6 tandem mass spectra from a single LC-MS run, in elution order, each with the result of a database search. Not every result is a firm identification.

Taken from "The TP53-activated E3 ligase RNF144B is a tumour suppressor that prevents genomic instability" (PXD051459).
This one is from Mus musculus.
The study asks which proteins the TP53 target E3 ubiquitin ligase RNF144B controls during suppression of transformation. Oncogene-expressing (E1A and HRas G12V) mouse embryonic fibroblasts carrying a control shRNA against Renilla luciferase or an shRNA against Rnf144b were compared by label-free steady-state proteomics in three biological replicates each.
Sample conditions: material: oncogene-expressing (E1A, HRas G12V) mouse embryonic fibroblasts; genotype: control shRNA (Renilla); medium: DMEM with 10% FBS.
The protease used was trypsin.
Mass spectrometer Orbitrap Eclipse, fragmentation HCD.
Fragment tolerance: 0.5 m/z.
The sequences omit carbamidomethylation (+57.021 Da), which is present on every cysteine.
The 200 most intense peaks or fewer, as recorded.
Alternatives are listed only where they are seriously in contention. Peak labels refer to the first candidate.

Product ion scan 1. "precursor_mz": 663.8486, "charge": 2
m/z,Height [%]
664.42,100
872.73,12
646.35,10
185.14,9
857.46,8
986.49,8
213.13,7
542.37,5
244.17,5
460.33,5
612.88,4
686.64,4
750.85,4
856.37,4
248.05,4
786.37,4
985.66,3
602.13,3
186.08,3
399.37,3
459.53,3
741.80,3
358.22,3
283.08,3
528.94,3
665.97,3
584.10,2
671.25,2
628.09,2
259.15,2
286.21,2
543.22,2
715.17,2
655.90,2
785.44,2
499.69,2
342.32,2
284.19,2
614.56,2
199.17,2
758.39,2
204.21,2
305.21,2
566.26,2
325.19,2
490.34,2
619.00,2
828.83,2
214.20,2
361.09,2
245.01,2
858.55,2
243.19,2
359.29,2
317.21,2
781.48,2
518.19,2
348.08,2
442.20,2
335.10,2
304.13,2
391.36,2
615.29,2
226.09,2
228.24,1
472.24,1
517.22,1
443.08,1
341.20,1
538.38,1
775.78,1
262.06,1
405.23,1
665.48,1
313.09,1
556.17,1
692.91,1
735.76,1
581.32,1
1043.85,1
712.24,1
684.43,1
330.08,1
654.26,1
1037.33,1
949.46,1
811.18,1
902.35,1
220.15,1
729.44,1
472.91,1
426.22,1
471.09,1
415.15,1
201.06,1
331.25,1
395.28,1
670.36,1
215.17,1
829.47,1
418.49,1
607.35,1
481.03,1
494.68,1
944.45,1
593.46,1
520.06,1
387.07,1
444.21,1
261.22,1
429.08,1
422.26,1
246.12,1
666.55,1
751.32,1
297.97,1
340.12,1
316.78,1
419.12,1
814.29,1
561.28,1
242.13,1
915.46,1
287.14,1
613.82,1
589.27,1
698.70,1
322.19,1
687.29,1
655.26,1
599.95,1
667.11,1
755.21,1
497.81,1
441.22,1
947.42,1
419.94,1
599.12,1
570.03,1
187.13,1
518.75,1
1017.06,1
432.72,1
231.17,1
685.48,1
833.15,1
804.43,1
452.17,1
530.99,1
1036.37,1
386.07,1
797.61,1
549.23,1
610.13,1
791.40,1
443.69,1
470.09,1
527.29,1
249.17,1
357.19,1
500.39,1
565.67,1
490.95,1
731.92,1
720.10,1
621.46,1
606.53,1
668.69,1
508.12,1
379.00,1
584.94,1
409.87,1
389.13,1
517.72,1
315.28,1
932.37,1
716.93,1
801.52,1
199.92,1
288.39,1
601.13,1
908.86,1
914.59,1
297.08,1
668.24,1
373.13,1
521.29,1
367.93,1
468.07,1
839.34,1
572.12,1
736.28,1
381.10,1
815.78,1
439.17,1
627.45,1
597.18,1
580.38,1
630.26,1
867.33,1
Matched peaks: 244.17 -> y2; 472.24 -> y4; 671.25 -> y6; 785.44 -> y7; 856.37 -> y8; 213.13 -> b2; 342.32 -> b3; 542.37 -> b5; 839.34 -> y8-NH3; 185.14 -> a2
Best match: VLEEANQAIN[Deamidated]PK 0.95
Mods: deamidation on N10
Precursor error: -0.0 ppm
Intensity explained: 9%
Protein: Probable ATP-dependent RNA helicase DDX17 (Ddx17, Q501J6)
Location: 457-468
Taxon: Mus musculus
Residues whose order the peaks leave open: V1-L2, Q7-A8, I9-N10, P11-K12

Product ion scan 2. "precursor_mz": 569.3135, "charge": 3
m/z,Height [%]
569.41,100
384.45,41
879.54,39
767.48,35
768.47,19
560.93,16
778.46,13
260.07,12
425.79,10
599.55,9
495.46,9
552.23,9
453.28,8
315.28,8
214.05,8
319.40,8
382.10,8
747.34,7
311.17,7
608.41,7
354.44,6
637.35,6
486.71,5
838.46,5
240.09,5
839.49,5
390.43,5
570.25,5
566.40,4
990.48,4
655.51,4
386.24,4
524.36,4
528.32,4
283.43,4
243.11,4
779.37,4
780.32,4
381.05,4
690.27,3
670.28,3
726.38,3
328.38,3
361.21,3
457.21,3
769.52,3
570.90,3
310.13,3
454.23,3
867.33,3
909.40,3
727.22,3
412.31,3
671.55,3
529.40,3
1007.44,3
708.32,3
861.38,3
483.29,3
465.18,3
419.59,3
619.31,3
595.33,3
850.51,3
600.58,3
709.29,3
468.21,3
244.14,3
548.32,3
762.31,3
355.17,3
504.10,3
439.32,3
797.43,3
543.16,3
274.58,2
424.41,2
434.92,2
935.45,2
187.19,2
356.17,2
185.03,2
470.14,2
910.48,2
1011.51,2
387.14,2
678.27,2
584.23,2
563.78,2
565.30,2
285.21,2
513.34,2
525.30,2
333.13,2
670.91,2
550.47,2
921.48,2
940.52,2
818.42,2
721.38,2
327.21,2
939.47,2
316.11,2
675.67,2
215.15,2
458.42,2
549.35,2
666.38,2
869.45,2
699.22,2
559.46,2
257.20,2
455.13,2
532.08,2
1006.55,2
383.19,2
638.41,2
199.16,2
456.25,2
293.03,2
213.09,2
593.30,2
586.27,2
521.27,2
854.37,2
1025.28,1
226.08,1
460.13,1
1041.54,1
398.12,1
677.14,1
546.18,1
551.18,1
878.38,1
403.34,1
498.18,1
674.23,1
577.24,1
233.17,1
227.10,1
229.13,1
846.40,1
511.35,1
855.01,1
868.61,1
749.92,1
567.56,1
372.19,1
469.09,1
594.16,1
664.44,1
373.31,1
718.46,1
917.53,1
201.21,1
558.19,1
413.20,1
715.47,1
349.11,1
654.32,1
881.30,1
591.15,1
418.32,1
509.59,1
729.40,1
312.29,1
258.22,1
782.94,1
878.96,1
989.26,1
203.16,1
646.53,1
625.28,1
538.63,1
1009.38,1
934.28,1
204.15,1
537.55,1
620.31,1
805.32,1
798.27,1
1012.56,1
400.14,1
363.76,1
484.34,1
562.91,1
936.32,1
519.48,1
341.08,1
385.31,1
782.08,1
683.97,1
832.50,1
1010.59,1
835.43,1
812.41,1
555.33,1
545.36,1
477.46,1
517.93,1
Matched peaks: 315.28 -> y3; 386.24 -> y4; 457.21 -> y5; 528.32 -> y6; 670.28 -> y8; 767.48 -> y9; 384.45 -> y9²⁺; 838.46 -> y10; 214.05 -> b3; 311.17 -> b4; 382.10 -> b5; 453.28 -> b6; 524.36 -> b7; 595.33 -> b8; 797.43 -> b10; 939.47 -> b12; 390.43 -> b10-H2O²⁺; 425.79 -> b11-H2O²⁺; 383.19 -> b5+i; 454.23 -> b6+i; 768.47 -> y9+i; 798.27 -> b10+i
Best match: AAAPAAAATTAAPAAAAAPAK 0.99
Mods: none
Precursor error: +1.6 ppm
Intensity explained: 25%
Protein: Large ribosomal subunit protein uL10 (Rplp0, P14869)
Location: 277-297
Taxon: Mus musculus
Cleavage: one end was not made by the enzyme
Residues whose order the peaks leave open: P19-K21

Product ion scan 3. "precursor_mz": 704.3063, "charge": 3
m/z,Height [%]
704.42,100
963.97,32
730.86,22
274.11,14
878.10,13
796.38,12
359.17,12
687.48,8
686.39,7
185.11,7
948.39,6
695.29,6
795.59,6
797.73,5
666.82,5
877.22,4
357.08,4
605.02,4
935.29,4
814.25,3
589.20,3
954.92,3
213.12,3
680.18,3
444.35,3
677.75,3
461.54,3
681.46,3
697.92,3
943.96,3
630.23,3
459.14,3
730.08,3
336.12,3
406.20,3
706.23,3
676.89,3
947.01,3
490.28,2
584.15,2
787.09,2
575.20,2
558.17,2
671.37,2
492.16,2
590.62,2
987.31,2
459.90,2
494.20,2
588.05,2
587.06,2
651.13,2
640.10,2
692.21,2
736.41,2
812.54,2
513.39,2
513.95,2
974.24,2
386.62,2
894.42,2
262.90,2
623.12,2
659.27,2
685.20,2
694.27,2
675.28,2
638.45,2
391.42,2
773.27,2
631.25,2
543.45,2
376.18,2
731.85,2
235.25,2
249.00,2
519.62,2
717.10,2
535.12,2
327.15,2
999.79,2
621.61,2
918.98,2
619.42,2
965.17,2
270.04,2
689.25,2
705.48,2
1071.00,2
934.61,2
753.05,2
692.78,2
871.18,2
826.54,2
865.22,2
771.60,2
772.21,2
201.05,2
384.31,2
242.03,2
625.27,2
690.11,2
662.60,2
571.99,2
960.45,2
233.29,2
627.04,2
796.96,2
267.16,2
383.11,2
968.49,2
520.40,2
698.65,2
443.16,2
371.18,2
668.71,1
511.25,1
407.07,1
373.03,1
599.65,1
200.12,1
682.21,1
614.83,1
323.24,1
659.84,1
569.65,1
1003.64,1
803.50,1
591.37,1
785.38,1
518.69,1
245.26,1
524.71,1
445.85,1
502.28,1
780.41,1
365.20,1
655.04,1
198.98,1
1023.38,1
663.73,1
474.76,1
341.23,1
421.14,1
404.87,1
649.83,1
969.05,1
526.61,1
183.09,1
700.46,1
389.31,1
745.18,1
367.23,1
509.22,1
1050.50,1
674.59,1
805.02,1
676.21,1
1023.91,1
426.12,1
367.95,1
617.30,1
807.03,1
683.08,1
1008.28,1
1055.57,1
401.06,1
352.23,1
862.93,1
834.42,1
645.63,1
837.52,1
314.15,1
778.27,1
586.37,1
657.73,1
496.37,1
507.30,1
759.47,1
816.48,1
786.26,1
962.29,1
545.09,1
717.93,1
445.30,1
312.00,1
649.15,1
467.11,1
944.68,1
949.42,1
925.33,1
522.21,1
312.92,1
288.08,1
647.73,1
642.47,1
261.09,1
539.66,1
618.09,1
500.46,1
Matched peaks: 274.11 -> y2; 359.17 -> y7²⁺; 877.22 -> y8; 948.39 -> y9; 666.82 -> y12²⁺; 730.86 -> y14²⁺; 796.38 -> y15²⁺; 878.10 -> y16²⁺; 935.29 -> y17²⁺; 963.97 -> y18²⁺; 185.11 -> b2; 357.08 -> b4; 697.92 -> b13²⁺; 954.92 -> y18-H2O²⁺; 949.42 -> y9+i
Best match: ALGDYMGASCHACIGGTN[Deamidated]VR 0.98
Mods: deamidation on N18
Precursor error: -2.8 ppm
Intensity explained: 24%
Protein: Eukaryotic initiation factor 4A-I (Eif4a1, P60843)
Location: 122-141
Taxon: Mus musculus
Residues whose order the peaks leave open: A1-L2, G7-A8, S9-H11, I14-N18, V19-R20

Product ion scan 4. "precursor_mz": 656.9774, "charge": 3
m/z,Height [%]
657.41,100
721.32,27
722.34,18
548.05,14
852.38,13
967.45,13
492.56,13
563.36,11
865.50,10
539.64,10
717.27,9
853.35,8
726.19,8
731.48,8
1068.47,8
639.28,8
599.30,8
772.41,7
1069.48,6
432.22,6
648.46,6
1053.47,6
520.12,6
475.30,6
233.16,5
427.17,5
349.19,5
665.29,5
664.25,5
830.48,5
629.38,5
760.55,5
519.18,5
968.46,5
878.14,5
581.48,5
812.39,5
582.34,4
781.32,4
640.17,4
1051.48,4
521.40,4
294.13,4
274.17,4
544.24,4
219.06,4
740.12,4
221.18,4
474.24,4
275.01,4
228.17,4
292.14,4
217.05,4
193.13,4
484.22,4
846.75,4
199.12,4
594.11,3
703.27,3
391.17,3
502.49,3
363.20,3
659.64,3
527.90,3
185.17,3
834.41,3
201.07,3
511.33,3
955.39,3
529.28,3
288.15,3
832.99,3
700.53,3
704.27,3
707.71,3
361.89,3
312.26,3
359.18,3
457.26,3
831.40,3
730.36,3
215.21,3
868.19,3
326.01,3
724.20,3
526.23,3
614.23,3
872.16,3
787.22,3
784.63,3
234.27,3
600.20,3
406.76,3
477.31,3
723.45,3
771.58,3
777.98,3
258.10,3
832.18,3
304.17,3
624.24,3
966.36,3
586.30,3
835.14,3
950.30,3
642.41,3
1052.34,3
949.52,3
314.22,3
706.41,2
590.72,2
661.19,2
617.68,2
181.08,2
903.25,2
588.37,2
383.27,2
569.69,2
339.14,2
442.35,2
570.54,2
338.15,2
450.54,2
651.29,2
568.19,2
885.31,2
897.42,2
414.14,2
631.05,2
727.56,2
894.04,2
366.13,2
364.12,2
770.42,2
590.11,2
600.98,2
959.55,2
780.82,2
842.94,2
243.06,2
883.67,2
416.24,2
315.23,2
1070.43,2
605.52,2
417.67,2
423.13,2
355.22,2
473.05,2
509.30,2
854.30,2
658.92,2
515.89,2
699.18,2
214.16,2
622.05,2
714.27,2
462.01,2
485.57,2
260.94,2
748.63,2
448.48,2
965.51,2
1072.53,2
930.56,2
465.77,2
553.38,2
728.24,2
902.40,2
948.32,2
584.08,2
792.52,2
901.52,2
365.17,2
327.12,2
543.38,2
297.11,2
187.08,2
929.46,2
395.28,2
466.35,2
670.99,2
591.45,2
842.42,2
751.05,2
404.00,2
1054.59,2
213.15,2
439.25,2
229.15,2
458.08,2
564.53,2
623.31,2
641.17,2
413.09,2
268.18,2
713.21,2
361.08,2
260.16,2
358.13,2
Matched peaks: 304.17 -> y2; 432.22 -> y3; 563.36 -> y4; 664.25 -> y5; 721.32 -> y6; 852.38 -> y7; 967.45 -> y8; 1068.47 -> y9; 726.19 -> y13²⁺; 228.17 -> b3; 391.17 -> b4; 519.18 -> b5; 717.27 -> b7; 830.48 -> b8; 901.52 -> b9; 834.41 -> y7-H2O; 599.30 -> b6-NH3; 812.39 -> b8-H2O; 564.53 -> y4+i; 600.20 -> b6-NH3+i; 831.40 -> b8+i; 853.35 -> y7+i; 968.46 -> y8+i; 1069.48 -> y9+i
Best match: AVGYQPTLATDMGTMQER 0.99
Mods: none
Precursor error: +1.2 ppm
Intensity explained: 20%
Protein: ATP synthase F(1) complex catalytic subunit beta, mitochondrial (Atp5f1b, P56480)
Location: 328-345
Taxon: Mus musculus
Cleavage: one end was not made by the enzyme
Residues whose order the peaks leave open: A1-G3, P6-T7, E17-R18

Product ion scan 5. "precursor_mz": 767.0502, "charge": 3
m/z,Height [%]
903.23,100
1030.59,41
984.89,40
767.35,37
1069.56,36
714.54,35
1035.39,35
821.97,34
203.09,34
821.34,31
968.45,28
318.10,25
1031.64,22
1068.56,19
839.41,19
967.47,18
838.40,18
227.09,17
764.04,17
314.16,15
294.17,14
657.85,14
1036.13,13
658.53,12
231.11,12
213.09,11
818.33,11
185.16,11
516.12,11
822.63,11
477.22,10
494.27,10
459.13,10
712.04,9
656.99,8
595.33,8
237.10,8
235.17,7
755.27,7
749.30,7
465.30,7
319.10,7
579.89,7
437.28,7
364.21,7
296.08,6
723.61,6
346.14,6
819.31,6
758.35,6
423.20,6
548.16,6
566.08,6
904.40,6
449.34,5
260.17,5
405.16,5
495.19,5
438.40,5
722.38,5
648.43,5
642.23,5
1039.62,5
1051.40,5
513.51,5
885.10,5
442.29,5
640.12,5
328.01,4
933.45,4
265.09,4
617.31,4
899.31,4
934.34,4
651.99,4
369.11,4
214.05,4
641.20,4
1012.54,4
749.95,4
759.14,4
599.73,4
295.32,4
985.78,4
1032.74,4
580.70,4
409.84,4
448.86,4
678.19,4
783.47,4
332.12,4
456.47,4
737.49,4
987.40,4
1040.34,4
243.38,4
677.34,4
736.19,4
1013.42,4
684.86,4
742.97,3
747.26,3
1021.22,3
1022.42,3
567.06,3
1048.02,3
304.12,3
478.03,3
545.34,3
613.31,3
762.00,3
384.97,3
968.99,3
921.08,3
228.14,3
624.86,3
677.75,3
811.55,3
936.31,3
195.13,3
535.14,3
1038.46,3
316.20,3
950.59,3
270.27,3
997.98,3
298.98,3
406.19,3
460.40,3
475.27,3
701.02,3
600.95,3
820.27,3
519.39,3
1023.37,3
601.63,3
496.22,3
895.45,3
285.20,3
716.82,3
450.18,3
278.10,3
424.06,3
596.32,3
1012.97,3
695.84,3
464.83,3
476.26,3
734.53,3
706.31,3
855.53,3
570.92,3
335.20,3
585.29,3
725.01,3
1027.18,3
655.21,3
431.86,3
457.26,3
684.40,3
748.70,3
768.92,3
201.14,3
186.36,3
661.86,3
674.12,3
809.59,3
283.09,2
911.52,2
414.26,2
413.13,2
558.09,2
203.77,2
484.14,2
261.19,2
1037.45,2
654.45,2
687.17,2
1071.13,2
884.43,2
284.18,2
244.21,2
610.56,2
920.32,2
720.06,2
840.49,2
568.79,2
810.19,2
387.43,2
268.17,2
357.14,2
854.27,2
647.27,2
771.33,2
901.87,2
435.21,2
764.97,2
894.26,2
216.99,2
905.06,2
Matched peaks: 818.33 -> y7; 933.45 -> y8; 1030.59 -> y9; 516.12 -> y9²⁺; 657.85 -> y12²⁺; 714.54 -> y13²⁺; 764.04 -> y14²⁺; 821.34 -> y15²⁺; 903.23 -> y16²⁺; 984.89 -> y17²⁺; 656.99 -> y17³⁺; 1035.39 -> y18²⁺; 231.11 -> b2; 213.09 -> b2-H2O; 314.16 -> b3-H2O; 477.22 -> b4-H2O; 967.47 -> b8-H2O; 203.09 -> a2; 478.03 -> b4-H2O+i; 819.31 -> y7+i; 1031.64 -> y9+i
Best match: ETTYYDVLGVKPN[Deamidated]ATQEELK 0.80; or ETTYYDVLGVKPNATQ[Deamidated]EELK 0.10
Protein: DnaJ homolog subfamily A member 1 (Dnaja1, P63037)
Location: 4-23
Taxon: Mus musculus

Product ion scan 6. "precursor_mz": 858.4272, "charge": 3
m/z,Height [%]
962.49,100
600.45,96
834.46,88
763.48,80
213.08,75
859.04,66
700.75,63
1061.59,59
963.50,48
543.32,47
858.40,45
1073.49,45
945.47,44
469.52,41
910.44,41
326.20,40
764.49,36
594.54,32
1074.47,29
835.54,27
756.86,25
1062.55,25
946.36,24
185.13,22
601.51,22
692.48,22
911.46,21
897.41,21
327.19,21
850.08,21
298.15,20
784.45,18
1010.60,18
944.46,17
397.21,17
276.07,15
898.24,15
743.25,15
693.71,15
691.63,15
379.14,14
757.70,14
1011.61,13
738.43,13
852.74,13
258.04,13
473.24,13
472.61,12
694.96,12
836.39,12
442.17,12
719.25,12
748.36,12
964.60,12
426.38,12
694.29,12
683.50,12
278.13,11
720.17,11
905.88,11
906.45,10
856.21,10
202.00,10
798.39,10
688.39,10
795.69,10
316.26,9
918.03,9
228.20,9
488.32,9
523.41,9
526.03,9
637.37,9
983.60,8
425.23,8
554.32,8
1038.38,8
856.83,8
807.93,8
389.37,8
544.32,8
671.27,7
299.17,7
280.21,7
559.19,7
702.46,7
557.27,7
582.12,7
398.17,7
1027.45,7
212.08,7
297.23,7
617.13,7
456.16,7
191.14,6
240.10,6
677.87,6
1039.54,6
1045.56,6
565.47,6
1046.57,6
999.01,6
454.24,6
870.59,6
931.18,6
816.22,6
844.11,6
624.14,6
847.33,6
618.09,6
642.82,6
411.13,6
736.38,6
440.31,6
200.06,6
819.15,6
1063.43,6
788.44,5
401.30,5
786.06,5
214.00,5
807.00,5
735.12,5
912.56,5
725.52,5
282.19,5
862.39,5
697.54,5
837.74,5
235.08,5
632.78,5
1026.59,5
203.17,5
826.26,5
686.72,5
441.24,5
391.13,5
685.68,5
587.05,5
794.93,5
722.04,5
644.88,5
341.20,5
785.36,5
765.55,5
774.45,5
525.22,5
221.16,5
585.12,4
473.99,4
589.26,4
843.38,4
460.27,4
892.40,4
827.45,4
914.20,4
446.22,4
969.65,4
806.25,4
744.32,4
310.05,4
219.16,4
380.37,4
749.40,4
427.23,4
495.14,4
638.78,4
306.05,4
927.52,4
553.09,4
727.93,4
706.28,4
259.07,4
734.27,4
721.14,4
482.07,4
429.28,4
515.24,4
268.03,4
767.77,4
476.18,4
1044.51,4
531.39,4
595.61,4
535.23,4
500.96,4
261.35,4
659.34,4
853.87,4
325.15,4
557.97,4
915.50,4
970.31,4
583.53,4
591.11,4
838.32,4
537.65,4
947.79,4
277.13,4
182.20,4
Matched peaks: 276.07 -> y2; 543.32 -> y5; 600.45 -> y6; 763.48 -> y7; 834.46 -> y8; 962.49 -> y9; 1061.59 -> y10; 219.16 -> b2; 637.37 -> b6; 738.43 -> b7; 910.44 -> b9; 1073.49 -> b10; 594.54 -> b11²⁺; 700.75 -> b13²⁺; 756.86 -> b14²⁺; 905.88 -> b17²⁺; 944.46 -> y9-H2O; 945.47 -> y9-NH3; 852.74 -> parent-H2O³⁺; 544.32 -> y5+i; 601.51 -> y6+i; 764.49 -> y7+i; 835.54 -> y8+i; 911.46 -> b9+i; 946.36 -> y9-NH3+i; 963.50 -> y9+i; 1062.55 -> y10+i; 1074.47 -> b10+i
Best match: AFIHPATGDYNPDLVQAYGPGLEK 0.99
Mods: none
Precursor error: -0.0 ppm
Intensity explained: 41%
Protein: Filamin-B (Flnb, Q80X90)
Location: 634-657
Taxon: Mus musculus
Cleavage: one end was not made by the enzyme
Residues whose order the peaks leave open: A1-F2, I3-A6, G8-D9, P12-D13, P20-L22, E23-K24